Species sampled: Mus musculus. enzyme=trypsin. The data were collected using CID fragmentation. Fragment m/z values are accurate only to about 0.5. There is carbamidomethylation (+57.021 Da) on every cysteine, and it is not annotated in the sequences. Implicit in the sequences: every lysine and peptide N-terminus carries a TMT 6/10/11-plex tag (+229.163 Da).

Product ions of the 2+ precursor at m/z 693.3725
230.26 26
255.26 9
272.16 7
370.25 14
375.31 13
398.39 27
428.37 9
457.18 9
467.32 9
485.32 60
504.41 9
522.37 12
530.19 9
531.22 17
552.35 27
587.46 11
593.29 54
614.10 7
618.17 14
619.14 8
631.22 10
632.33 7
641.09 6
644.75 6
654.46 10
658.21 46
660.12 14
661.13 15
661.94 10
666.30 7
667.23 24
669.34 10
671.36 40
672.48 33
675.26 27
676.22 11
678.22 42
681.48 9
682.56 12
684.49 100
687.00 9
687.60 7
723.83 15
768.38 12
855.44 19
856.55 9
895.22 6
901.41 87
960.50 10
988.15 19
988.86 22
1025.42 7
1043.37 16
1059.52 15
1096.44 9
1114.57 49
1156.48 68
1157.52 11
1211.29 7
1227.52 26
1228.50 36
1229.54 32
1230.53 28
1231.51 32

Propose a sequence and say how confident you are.
PASPWSSTAPR (0.99)

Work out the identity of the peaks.
684.49 (prec-H2O²⁺), 901.41 (y8), 485.32 (b3), 1114.57 (b9), 398.39 (b2), 855.44 (b6), 531.22 (y5), 1043.37 (b8), 1059.52 (y10), 370.25 (a2), 618.17 (y6), 768.38 (b5), 467.32 (b3-H2O), 530.19 (y10²⁺), 457.18 (a3), 1096.44 (b9-H2O), 856.55 (b6 iso1), 272.16 (y2), 1025.42 (b8-H2O)

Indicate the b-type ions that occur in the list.
b2, b3, b5, b6, b8 and b9.